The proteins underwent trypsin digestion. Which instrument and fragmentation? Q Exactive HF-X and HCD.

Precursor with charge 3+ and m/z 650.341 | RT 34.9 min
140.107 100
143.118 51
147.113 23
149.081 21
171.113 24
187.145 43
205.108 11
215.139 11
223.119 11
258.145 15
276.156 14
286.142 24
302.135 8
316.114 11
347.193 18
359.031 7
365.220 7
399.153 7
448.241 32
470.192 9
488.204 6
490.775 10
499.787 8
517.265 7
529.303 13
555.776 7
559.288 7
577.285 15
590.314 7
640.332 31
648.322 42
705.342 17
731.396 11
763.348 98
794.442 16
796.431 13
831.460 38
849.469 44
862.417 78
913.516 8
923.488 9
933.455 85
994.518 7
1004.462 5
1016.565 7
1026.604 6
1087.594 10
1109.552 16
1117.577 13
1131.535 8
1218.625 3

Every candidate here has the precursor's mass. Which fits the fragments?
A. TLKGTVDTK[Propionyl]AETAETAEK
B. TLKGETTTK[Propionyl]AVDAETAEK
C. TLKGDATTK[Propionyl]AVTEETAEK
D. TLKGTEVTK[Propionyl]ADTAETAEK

B (TLKGETTTK[Propionyl]AVDAETAEK).

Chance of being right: 90%
Peak identities: AV-CO internal at 143.12, y1 at 147.11, AV internal at 171.11, a2 at 187.15, b2 at 215.14, y2-H2O at 258.15, y2 at 276.16, AVD internal at 286.14, AET internal at 302.14, DAE internal at 316.11, y3 at 347.19, y4 at 448.24, b5 at 529.30, y10++ at 559.29, y5 at 577.29, y6 at 648.32, b7 at 731.40, y7 at 763.35, y8 at 862.42, y9 at 933.46, b9 at 1016.57, b10 at 1087.59, y10 at 1117.58, y11 at 1218.63